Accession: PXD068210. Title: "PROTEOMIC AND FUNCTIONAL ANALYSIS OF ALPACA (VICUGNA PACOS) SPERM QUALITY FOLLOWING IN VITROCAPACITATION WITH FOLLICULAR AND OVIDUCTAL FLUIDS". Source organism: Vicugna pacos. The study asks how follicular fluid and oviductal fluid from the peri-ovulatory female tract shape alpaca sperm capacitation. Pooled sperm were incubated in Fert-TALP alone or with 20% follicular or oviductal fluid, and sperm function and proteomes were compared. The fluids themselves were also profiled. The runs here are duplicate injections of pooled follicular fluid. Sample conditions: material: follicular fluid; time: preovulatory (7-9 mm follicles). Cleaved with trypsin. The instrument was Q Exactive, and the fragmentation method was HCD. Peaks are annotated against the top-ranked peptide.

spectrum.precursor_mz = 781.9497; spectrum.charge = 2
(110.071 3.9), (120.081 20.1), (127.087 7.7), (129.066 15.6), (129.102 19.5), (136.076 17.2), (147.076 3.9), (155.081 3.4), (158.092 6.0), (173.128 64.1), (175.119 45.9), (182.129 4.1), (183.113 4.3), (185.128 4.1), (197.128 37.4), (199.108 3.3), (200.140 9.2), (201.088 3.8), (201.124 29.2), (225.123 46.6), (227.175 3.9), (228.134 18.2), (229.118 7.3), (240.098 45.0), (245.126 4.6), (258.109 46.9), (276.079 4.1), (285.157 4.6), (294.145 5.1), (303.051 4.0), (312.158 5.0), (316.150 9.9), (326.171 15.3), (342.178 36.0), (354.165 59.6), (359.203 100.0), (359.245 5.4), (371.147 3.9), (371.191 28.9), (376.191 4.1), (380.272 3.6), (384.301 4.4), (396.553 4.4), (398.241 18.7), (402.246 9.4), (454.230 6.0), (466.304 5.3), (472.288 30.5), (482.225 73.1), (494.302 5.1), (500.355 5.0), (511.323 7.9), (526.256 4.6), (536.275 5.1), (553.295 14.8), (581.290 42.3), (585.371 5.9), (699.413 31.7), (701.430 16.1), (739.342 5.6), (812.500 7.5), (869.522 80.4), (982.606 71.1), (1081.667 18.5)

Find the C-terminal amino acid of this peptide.
R (arginine).

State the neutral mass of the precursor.
1561.885 Da, found by subtracting 1.00728 from the m/z and multiplying the difference by 2.

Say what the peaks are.
y1 +R = 175.119 | y3 +PS = 359.203 | y4 +L = 472.288 | y5 +L = 585.371 | y6 +N = 699.413 | y7 +I = 812.500 | y8 +G = 869.522 | y9 +I = 982.606 | y10 +V = 1081.667 | b2 +[Gln->pyro-Glu]-QL = 225.123 | b3 +E = 354.165 | b4 +Q = 482.225 | b5 +V = 581.290 | y1-NH3 = 158.092 | y2-NH3 = 245.126 | y3-NH3 = 342.178 | y7-NH3++ = 398.241 | a2 = 197.128 | a3 = 326.171 | a4 = 454.230 | a5 = 553.295 | int(QV-CO) = 200.140 | int(LL) = 227.175 | int(QV) = 228.134 | int(EQ-H2O) = 240.098 | int(EQ) = 258.109 | int(GIN) = 285.157 | int(LEQ) = 371.191

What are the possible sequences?
[Gln->pyro-Glu]-QLEQVIGINLLPSR
Assignment confidence: 0.99
Next best: none close

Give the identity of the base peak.
The peak at m/z 359.203 belongs to y3, i.e. the last 3 residues (PSR), charge 1+.

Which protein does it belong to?
Fibrinogen alpha chain (FGA, A0A6J0AUI1), residues 231 to 244.

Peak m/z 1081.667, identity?
The annotation at m/z 1081.667 is y10, which stands for the last 10 residues (VIGINLLPSR), charge 1+.